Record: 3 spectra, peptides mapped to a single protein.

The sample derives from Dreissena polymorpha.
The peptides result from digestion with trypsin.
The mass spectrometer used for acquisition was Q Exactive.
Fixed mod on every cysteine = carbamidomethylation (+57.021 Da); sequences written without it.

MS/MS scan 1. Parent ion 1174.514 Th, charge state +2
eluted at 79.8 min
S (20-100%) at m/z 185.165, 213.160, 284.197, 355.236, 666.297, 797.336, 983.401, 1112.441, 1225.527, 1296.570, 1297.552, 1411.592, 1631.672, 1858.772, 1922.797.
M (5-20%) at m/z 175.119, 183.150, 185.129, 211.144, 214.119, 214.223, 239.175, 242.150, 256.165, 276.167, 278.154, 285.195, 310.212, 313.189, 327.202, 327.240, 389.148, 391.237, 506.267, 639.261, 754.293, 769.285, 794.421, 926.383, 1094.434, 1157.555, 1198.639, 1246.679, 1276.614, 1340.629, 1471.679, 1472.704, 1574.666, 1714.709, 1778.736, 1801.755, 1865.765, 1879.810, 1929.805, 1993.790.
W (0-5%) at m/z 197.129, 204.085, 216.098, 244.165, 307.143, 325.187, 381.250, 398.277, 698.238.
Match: VLAAAGSM[Oxidation]GYDALEGEMCDLMK (firm, 99%)
Marked peaks: 983.401 -> y(8), 1112.441 -> y(9), 284.197 -> b(3), 1411.592 -> y(12), 1631.672 -> y(14), 213.160 -> b(2), 1225.527 -> y(10), 1296.570 -> y(11), 797.336 -> y(6), 666.297 -> y(5), 185.165 -> a(2), 1858.772 -> y(17)-CH4SO, 1922.797 -> y(17), 355.236 -> b(4), 278.154 -> y(2), 506.267 -> y(4), 1574.666 -> y(13), 256.165 -> internal LAA, 327.202 -> internal LAAA, 1094.434 -> y(9)-H2O, 1929.805 -> y(18)-CH4SO, 214.119 -> internal AAA, 391.237 -> y(3), 926.383 -> y(7), 1714.709 -> y(15)-CH4SO, 327.240 -> a(4), 1993.790 -> y(18), 1865.765 -> y(16), 185.129 -> internal LA, 1801.755 -> y(16)-CH4SO, 1778.736 -> y(15), 389.148 -> internal CDL, 216.098 -> internal AGS

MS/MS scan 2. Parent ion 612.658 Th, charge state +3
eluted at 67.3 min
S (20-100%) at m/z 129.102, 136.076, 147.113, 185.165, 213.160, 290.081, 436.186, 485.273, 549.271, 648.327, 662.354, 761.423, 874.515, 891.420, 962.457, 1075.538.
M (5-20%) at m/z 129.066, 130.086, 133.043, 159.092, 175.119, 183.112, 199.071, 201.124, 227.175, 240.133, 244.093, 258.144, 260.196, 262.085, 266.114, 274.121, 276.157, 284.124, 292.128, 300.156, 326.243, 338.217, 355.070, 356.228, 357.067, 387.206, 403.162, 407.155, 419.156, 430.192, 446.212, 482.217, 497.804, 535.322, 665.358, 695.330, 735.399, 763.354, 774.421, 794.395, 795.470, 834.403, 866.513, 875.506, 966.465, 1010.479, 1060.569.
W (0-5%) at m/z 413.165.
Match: GAKVEYQDALVLLCEK (firm, 99%)
Marked peaks: 662.354 -> y(5), 436.186 -> y(3), 761.423 -> y(6), 549.271 -> y(4), 129.102 -> y(1)-H2O, 136.076 -> imm Y, 962.457 -> b(9), 891.420 -> b(8), 185.165 -> internal LV-CO, 485.273 -> b(5), 213.160 -> internal LV, 1075.538 -> b(10), 290.081 -> internal CE, 147.113 -> y(1), 356.228 -> b(4), 258.144 -> y(2)-H2O, 276.157 -> y(2), 130.086 -> y(1)-NH3, 292.128 -> internal YQ, 387.206 -> internal LLC, 446.212 -> b(8)++, 274.121 -> internal LC, 326.243 -> internal LVL, 1060.569 -> y(9), 129.066 -> b(2), 403.162 -> internal LCE, 133.043 -> imm C(cam), 244.093 -> internal QD, 338.217 -> b(4)-H2O, 227.175 -> internal LL, 407.155 -> internal YQD, 262.085 -> internal CE-CO, 300.156 -> internal DAL, 419.156 -> y(3)-NH3, 240.133 -> b(3)-NH3

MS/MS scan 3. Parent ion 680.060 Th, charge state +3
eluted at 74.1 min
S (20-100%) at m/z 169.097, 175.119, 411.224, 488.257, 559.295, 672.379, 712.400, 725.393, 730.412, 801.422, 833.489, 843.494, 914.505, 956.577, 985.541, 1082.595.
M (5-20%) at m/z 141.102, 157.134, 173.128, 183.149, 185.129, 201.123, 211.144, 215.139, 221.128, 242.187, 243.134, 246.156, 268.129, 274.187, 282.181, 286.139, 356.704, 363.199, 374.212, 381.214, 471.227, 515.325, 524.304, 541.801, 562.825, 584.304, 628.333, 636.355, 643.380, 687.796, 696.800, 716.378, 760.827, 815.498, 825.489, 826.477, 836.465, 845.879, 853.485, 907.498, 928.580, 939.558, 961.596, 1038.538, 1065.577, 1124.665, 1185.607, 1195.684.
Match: KISSVQSILPALELANQAR (firm, 99%)
Marked peaks: 1082.595 -> y(10), 559.295 -> y(5), 801.422 -> y(7), 672.379 -> y(6), 843.494 -> b(8), 488.257 -> y(4), 914.505 -> y(8), 169.097 -> internal PA, 956.577 -> b(9), 175.119 -> y(1), 730.412 -> b(7), 985.541 -> y(9), 411.224 -> internal PALE, 712.400 -> b(7)-H2O, 1124.665 -> b(11), 282.181 -> internal LPA, 141.102 -> internal PA-CO, 825.489 -> b(8)-H2O, 356.704 -> b(7)-H2O++, 243.134 -> internal LE, 541.801 -> y(10)++, 1195.684 -> y(11), 643.380 -> b(6), 374.212 -> y(3), 246.156 -> y(2), 242.187 -> b(2), 215.139 -> internal LE-CO, 471.227 -> y(4)-NH3, 815.498 -> a(8), 173.128 -> internal IS-CO, 185.129 -> internal AL, 157.134 -> internal AL-CO, 1065.577 -> y(10)-NH3, 928.580 -> a(9), 183.149 -> internal LP-CO, 524.304 -> internal PALEL, 939.558 -> b(9)-NH3, 201.123 -> internal IS, 211.144 -> internal LP

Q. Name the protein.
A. Heat shock protein 60 (DPMN_062056, A0A9D4HIY9).

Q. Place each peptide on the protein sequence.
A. GAKVEYQDALVLLCEK (239-254), KISSVQSILPALELANQAR (255-273), VLAAAGSMGYDALEGEMCDLMK (499-520).

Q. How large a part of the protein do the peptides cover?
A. Of the 580 residues in the protein, the peptides cover 57, or 10%.